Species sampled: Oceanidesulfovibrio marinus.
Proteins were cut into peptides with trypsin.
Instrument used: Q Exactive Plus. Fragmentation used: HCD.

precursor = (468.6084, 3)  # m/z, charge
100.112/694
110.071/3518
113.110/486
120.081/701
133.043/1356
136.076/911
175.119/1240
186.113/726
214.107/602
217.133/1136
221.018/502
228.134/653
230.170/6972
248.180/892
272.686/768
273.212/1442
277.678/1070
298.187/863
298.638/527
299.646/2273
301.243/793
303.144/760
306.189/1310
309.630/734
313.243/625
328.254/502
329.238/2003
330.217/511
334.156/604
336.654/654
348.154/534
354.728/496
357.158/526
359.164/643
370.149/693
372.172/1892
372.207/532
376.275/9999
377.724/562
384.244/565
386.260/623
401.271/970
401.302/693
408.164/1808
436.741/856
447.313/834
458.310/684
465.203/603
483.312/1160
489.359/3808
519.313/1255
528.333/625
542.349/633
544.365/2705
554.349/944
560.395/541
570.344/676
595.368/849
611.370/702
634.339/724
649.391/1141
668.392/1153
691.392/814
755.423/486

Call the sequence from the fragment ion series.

Precursor m/z = 468.6084, charge = 3+, neutral mass = 1402.803 Da.

y series, read from the C-terminus, starting from water plus a proton (19.018):
y1 376.275: +357.257 = K(+229.16)
y2 489.359: +113.084 = L/I
y3 649.391: +160.032 = C(+57.02)
Going from the last y ion to the whole peptide (MH+): 754.42 = an unread stretch

b ladder, read from the N-terminal end, beginning with a proton (1.007):
b1 329.238: +328.231 = V with the terminal +229.16
b3 483.312: +154.074 = a gap that may be G + P (this step gives no order)
b4 554.349: +71.037 = A
b5 611.370: +57.021 = G
b6 668.392: +57.022 = G
b7 755.423: +87.031 = S
The whole peptide (MH+ - H2O) lies 630.38 above the last b ion, matching an unread stretch

So far the sequence reads (+229.16)-V<154.074>AGGSC(+57.02)LK(+229.16), with masses in place of the unread parts. Each L may be isoleucine.

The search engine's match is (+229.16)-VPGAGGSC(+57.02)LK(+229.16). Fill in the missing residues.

PG accounts for the 154.074 gap (calc. 154.074).
The whole peptide comes to 1402.801 Da, against 1402.803 measured.

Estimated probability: 0.99
Assigned peaks: 133.043 [imm(C(cam))], 230.170 [tag ion], 301.243 [a1], 329.238 [b1], 376.275 [y1], 483.312 [b3], 489.359 [y2], 554.349 [b4], 611.370 [b5], 649.391 [y3], 668.392 [b6], 755.423 [b7]